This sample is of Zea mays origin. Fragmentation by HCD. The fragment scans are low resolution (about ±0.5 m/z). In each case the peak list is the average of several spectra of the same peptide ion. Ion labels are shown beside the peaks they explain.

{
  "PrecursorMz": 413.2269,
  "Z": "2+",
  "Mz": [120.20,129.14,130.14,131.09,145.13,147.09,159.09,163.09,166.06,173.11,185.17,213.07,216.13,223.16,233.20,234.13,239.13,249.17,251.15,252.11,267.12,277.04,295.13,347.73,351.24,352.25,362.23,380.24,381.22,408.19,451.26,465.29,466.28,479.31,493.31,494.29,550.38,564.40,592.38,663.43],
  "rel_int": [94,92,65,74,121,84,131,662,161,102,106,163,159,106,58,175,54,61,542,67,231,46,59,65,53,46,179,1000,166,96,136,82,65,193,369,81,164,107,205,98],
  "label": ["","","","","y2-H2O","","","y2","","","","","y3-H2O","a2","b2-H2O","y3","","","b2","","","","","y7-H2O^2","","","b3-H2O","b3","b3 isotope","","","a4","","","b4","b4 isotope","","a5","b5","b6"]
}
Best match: IHEIVASG
Conf.: very strong
Other contenders: n/a
Formula: C36H60N10O12 | Calculated mass: 824.4392 Da | Matched intensity: 64% | Bonds covered: 5 of 7